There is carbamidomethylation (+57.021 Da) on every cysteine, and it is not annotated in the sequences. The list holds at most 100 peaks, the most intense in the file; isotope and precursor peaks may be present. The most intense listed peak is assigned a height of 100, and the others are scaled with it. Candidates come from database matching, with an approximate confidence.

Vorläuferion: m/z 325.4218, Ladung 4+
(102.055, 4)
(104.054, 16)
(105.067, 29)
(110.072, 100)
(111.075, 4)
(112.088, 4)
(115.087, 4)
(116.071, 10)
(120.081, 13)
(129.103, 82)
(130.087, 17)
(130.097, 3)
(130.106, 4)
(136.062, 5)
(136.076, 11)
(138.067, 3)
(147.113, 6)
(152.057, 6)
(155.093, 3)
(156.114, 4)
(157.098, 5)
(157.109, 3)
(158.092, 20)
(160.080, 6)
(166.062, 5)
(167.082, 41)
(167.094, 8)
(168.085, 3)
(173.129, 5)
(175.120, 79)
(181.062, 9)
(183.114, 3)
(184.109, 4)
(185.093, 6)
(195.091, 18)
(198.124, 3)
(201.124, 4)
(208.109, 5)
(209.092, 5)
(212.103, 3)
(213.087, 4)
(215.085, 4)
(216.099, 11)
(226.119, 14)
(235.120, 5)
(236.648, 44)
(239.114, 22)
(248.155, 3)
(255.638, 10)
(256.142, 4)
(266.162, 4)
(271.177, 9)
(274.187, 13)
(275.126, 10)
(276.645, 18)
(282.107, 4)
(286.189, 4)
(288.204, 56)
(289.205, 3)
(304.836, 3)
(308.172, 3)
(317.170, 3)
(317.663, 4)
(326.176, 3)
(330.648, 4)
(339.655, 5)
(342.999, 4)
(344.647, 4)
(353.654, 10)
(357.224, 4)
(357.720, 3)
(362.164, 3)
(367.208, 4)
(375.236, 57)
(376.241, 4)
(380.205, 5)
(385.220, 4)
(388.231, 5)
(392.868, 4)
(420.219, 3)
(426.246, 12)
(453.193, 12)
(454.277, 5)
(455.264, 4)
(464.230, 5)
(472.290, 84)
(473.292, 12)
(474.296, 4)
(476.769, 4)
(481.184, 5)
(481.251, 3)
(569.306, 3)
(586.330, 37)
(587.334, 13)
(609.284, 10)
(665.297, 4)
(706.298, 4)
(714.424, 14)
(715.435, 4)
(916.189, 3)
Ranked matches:
* SQMTHKNPSLR - firm
Elemental formula: C53H91N19O17S; Precursor mass error: +1.5 ppm; Share of listed intensity explained: 61%; Bond coverage: 9 of 10; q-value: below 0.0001; Protein match: Adenylyl cyclase-associated protein (NCU08008, Q7SAN3); Residues: 320-330; Organism: Neurospora crassa; Observed mass: 1297.658 Da; Residues the ladder does not order: S1-Q2
Peaks accounted for: y(1) +R 175.120, y(2) +L 288.204, y(3) +S 375.236, y(4) +P 472.290, y(4)++ 236.648, y(5) +N 586.330, y(6) +K 714.424, y(6)++ 357.720, y(7)++ +H 426.246, y(8)++ +T 476.769, b(2) +SQ 216.099, y(1)-H2O 157.109, y(1)-NH3 158.092, y(2)-NH3 271.177, y(3)-H2O 357.224, y(4)-H2O 454.277, y(4)-NH3 455.264, y(5)-NH3 569.306, internal PS-CO 157.098, internal PS-H2O 167.082, internal SL-CO 173.129, internal SL-H2O 183.114, internal NP-CO 184.109, internal PS 185.093, internal SL 201.124, internal NP 212.103, internal TH 239.114, internal HK 266.162, internal THK 367.208, internal HKN 380.205, internal THKN 481.251, immonium M 104.054, immonium H 110.072, immonium R-NH3 112.088, immonium H isotope 111.075, internal PS-H2O isotope 168.085, y(2) isotope 289.205, y(3) isotope 376.241, y(4) isotope 473.292, y(4) 2nd isotope 474.296, y(5) isotope 587.334

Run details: Organism(s): Neurospora crassa. Conditions of this sample: strain: FGSC 2489; genotype: wild type; medium: Vogel's salts, pre-grown on 2% sucrose; treatment: cellobiose; dose: 0.5%; time: 2 minute. For digestion, trypsin was used. These spectra were measured on Q Exactive.